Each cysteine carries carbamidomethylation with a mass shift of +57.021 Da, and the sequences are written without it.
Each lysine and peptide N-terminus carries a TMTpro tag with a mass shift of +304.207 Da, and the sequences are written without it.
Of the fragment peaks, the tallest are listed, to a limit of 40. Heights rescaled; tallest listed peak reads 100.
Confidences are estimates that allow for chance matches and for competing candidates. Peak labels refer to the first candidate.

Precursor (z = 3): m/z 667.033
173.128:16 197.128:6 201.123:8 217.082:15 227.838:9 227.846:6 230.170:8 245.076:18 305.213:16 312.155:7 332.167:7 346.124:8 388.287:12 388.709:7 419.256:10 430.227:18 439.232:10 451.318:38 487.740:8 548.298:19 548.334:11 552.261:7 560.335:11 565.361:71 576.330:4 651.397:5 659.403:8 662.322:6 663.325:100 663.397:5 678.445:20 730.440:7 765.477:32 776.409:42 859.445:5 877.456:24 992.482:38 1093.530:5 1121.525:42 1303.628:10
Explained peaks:
y1 451.318
y2 565.361
y3 678.445
y4 765.477
b1 419.256
b2 548.298
b3 663.325
b4 776.409
b5 877.456
b6 992.482
b7 1121.525
y2-NH3 548.334
b5-H2O 859.445
b9-H2O 1303.628
a7 1093.530
internal LS-CO 173.128
internal LS 201.123
internal TD 217.082
internal ED 245.076
internal TDE 346.124
cleaved tag 305.213
Plausible peptides:
#1 NEDLTDELSLNK 99%
Modifications: only the fixed ones
Molecular formula: C73[13C]14H145N17[15N]4O31
Calculated monoisotopic mass: 1998.0766 Da
Explained intensity: 79%
Backbone bonds with an ion: 11 of 11
Source protein: Dual specificity protein kinase TTK (TTK, P33981)
Species: Homo sapiens
Neutral mass: 1998.077 Da

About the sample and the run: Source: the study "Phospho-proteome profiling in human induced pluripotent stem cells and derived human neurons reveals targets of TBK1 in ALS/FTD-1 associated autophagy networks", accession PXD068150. Source species: Homo sapiens. Recorded for this sample: method: TMTpro 18-plex, Orbitrap HCD MS2. Proteolysis: trypsin. Which fragmentation method? HCD.